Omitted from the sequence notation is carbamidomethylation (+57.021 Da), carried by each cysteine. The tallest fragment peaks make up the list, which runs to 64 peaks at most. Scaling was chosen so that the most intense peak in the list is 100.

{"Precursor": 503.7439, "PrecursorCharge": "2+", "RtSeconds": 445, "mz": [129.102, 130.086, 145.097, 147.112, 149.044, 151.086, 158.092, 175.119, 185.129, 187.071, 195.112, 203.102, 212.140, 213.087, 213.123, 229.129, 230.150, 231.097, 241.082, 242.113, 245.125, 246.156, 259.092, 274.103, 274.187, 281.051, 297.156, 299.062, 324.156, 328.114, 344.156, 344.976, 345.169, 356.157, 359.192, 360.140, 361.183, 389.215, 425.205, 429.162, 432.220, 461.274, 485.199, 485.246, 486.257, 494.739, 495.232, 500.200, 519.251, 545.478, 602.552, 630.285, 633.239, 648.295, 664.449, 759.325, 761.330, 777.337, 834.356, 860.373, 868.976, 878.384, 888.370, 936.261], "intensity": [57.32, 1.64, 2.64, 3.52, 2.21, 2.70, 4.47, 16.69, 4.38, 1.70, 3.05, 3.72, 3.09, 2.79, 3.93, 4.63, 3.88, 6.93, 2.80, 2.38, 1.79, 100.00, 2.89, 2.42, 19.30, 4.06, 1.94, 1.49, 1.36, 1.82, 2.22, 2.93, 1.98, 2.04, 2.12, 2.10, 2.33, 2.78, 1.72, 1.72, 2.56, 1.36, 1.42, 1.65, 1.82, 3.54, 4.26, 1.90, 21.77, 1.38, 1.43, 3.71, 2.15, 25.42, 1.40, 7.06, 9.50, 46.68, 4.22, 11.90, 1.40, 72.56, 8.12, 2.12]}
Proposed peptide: KTEESADAR (0.99)
Modified residues: none; Precursor mass error: +0.5 ppm; Bonds covered: 8 of 8; From protein: Laminin subunit beta-1 (LAMB1, P07942); Location: 1708-1716; Species: Homo sapiens; Order not fixed by the main ion series: none
Fragment annotation: 246.16 -> y2 | 878.38 -> y8 | 777.34 -> y7 | 648.30 -> y6 | 519.25 -> y5 | 175.12 -> y1 | 860.37 -> y8-H2O | 761.33 -> b7 | 759.33 -> y7-H2O | 231.10 -> TE internal | 229.13 -> y2-NH3 | 158.09 -> y1-NH3 | 495.23 -> p-NH3^2+ | 213.12 -> b2-NH3 | 230.15 -> b2 | 203.10 -> TE-CO internal | 630.29 -> y6-H2O | 494.74 -> p-H2O^2+ | 212.14 -> b2-H2O | 259.09 -> EE internal | 241.08 -> EE-H2O internal | 213.09 -> TE-H2O internal | 432.22 -> y4 | 274.10 -> SAD internal | 361.18 -> y3 | 344.16 -> y3-NH3 | 359.19 -> b3 | 360.14 -> TEE internal | 187.07 -> AD internal

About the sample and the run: The sample is from Homo sapiens. Experimental condition: clinical group: histologically normal; time: adult; material: prostate; extract: basic reversed-phase peptide fractionation; method: basic reversed-phase fractionation, LTQ Orbitrap Elite; fraction: 04. Enzyme used for proteolysis: trypsin. Ions fragmented via HCD.